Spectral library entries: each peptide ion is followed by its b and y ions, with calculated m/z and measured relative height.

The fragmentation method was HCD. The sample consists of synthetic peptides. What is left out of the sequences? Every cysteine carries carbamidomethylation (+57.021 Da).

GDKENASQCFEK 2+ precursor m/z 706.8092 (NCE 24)
1266.51 0.21 = b11+ / 1240.56 0.01 = y10+ / 1137.46 0.10 = b10+ / 1112.47 0.62 = y9+ / 990.39 0.06 = b9+ / 983.43 0.69 = y8+
869.38 0.38 = y7+ / 830.36 0.08 = b8+ / 798.35 0.59 = y6+ / 711.31 0.14 = y5+ / 702.31 0.06 = b7+ / 678.30 0.13 = y11++
633.76 0.03 = b11++ / 620.78 1.00 = y10++ / 615.27 0.26 = b6+ / 583.25 0.24 = y4+ / 544.24 0.14 = b5+ / 430.19 0.34 = b4+
423.22 0.13 = y3+ / 301.15 0.16 = b3+ / 276.16 0.12 = y2+ / 173.06 0.01 = b2+ / 147.11 0.22 = y1+

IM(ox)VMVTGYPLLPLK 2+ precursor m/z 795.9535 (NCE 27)
1330.78 0.64 = y12+ / 1234.66 0.07 = b11+ / 1231.71 0.51 = y11+ / 1121.57 0.04 = b10+ / 1100.67 0.59 = y10+ / 1008.49 0.01 = b9+
1001.60 1.00 = y9+ / 911.44 0.11 = b8+ / 900.56 0.46 = y8+ / 843.53 0.13 = y7+ / 748.37 0.04 = b7+ / 739.41 0.05 = y13++
691.35 0.07 = b6+ / 680.47 0.43 = y6+ / 590.30 0.19 = b5+ / 583.42 0.01 = y5+ / 491.24 0.38 = b4+ / 470.33 0.09 = y4+
360.20 0.79 = b3+ / 357.25 0.80 = y3+ / 261.13 0.86 = b2+ / 260.20 0.02 = y2+ / 147.11 0.05 = y1+

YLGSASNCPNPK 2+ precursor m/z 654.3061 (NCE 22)
1144.54 0.03 = y11+ / 1064.45 0.05 = b10+ / 1031.46 1.00 = y10+ / 974.44 0.13 = y9+ / 887.40 0.21 = y8+ / 853.35 0.03 = b8+
816.37 0.33 = y7+ / 729.33 0.09 = y6+ / 693.32 0.02 = b7+ / 615.29 0.08 = y5+ / 579.28 0.02 = b6+ / 572.77 0.16 = y11++
516.23 0.30 = y10++ / 492.25 0.09 = b5+ / 487.72 0.01 = y9++ / 455.26 0.14 = y4+ / 444.21 0.01 = y8++ / 421.21 0.10 = b4+
358.21 0.01 = y3+ / 334.18 0.11 = b3+ / 277.15 0.53 = b2+ / 244.17 0.16 = y2+ / 147.11 0.01 = y1+

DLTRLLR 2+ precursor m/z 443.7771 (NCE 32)
712.44 0.10 = b6+ / 599.35 0.07 = b5+ / 401.29 0.06 = y3+ / 386.26 1.00 = y6++ / 329.72 0.05 = y5++ / 288.20 0.10 = y2+
229.12 0.16 = b2+ / 175.12 0.68 = y1+